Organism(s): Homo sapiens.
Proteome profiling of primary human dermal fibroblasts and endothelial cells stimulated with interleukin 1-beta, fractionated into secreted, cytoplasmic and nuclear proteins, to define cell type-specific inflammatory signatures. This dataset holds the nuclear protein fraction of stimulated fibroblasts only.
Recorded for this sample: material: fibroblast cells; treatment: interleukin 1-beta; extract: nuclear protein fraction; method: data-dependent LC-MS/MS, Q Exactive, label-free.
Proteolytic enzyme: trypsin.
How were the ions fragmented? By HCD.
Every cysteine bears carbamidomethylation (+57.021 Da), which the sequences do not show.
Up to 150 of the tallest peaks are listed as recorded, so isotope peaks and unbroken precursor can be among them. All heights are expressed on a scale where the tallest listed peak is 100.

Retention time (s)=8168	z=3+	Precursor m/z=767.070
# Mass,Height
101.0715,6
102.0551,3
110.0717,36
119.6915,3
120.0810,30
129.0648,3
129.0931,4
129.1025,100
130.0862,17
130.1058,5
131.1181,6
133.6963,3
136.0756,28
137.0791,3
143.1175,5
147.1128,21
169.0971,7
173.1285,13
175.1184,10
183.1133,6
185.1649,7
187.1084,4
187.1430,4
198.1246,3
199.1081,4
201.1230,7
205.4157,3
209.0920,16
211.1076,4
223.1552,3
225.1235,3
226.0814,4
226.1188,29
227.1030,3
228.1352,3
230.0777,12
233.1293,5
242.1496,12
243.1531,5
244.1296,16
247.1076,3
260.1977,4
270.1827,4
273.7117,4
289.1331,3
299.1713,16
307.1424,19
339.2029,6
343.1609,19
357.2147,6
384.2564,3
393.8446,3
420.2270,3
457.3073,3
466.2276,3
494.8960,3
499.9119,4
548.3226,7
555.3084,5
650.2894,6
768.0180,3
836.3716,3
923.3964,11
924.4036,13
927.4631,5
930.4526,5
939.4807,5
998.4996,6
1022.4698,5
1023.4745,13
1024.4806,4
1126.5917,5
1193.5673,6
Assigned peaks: 147.1128 [y1]; 307.1424 [y2]; 420.2270 [y3]; 548.3226 [y4]; 927.4631 [y7]; 998.4996 [y8]; 1126.5917 [y9]; 244.1296 [b2]; 357.2147 [b3]; 129.1025 [y1-H2O]; 130.0862 [y1-NH3]; 289.1331 [y2-H2O]; 226.1188 [b2-H2O]; 227.1030 [b2-NH3]; 339.2029 [b3-H2O]; 343.1609 [int LNN(deam)]; 120.0810 [F immonium]; 136.0756 [Y immonium]; 130.1058 [y1-H2O+i]; 137.0791 [Y immonium+i]
Top hit: DKLNN(deam)LVLFDKATYDKLCK
Assignment confidence: 0.60
Runners-up: DKLN(deam)NLVLFDKATYDKLCK [0.40]
Protein match: Small ribosomal subunit protein eS25 (RPS25, P62851); Location: 42-60; Measured neutral mass: 2298.188 Da